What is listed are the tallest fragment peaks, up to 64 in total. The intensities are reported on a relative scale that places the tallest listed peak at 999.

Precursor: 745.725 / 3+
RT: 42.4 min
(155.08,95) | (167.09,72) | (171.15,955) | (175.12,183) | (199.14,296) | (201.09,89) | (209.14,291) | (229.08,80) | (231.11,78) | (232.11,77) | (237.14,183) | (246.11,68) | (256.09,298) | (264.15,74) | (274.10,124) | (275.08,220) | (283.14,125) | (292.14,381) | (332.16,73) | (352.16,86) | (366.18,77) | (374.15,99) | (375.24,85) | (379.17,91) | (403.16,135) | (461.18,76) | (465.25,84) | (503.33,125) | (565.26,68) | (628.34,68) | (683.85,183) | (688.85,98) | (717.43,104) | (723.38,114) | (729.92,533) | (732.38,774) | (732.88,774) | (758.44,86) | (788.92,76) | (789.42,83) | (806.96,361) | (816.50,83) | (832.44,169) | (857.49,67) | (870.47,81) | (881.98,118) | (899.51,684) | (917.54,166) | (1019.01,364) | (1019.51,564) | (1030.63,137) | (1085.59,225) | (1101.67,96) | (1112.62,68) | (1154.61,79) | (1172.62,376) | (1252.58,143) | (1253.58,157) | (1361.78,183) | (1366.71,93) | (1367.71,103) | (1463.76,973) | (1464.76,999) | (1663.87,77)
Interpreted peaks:
171.15: a2
175.12: y1
199.14: b2
264.15: internal-PH(cam)-CO
275.08: internal-GGC(cam)
292.14: internal-PH(cam)
374.15: internal-VGGC(cam)
375.24: y3
379.17: internal-PH(cam)S
683.85: y10++
723.38: y11-H2O++
732.38: y11++
732.88: y11++ 13C
788.92: y12++
789.42: y12++ 13C
832.44: y13++
881.98: y14++
899.51: y7
1019.01: y17++
1019.51: y17++ 13C
1085.59: y8
1154.61: y9-H2O
1172.62: y9
1366.71: y10
1367.71: y10 13C
1463.76: y11
1464.76: y11 13C
1663.87: y13
Hits:
1. VVGGC(cam)VSIPH(cam)SWPWQISLR, 90%
Mods: carbamidomethylation on C5 and carbamidomethylation on H10 | Matched intensity: 66% | Cleavages seen: 11 of 18 | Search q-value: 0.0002 | Neutral mass: 2234.153 Da | Residues the ladder does not order: G3-C5, P13-I16, S17-L18

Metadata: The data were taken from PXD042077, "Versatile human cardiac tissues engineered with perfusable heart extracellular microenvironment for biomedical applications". Sample source (organism): Sus scrofa domesticus. Sample conditions: material: decellularized heart extracellular matrix hydrogel. Proteins were digested with trypsin. These are HCD spectra acquired on Q Exactive HF.